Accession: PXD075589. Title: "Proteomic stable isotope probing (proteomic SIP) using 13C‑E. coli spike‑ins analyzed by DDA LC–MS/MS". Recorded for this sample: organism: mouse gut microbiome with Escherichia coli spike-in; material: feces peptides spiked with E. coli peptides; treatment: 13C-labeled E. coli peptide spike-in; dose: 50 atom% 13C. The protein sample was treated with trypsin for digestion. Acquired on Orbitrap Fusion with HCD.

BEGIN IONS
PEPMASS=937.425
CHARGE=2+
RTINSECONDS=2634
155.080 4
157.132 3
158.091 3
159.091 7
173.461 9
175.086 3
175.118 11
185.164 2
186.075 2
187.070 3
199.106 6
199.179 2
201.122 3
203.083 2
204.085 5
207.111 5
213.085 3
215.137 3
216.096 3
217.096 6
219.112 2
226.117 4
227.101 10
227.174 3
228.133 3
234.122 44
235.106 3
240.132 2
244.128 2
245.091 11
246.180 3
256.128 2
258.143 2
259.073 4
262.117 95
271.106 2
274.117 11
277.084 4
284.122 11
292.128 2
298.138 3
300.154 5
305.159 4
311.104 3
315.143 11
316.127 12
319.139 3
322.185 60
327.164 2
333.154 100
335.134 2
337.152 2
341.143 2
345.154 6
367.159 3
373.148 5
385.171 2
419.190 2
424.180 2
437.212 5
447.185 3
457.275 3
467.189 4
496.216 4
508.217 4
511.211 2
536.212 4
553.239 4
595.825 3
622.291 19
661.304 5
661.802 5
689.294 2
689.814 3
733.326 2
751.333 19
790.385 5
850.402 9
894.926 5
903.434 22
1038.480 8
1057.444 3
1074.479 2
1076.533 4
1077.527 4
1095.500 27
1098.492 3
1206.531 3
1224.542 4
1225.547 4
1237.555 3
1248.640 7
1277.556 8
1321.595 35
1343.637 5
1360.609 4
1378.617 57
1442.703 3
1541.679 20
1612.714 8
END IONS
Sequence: NFAYGPEGTSVEGQDFR
Reliability: 99%
Formula: C82H116N22O29
Theoretical neutral mass: 1872.8279 Da
Intensity explained: 74%
Neutral mass: 1872.835 Da
Identified fragments:
155.08 → GP internal
158.09 → y1-NH3
175.12 → y1
187.07 → EG internal
199.11 → PE-CO internal
207.11 → AY-CO internal
219.11 → FA internal
227.10 → PE internal
234.12 → a2
235.11 → AY internal
245.09 → b2-NH3
262.12 → b2
284.12 → GPE internal
292.13 → AYG internal
305.16 → a3
315.14 → b3-H2O
316.13 → b3-NH3
322.19 → y2
333.15 → b3
341.14 → GPEG internal
385.17 → PEGT internal
437.21 → y3
447.19 → YGPE internal
496.22 → b4
536.21 → b5-NH3
553.24 → b5
622.29 → y5
661.30 → y12²⁺
661.80 → y12²⁺ iso1
689.81 → y13²⁺
733.33 → y6-H2O
751.33 → y6
850.40 → y7
1038.48 → y9
1095.50 → y10
1206.53 → y11-H2O
1224.54 → y11
1225.55 → y11 iso1
1321.60 → y12
1360.61 → y13-H2O
1378.62 → y13
1541.68 → y14
1612.71 → y15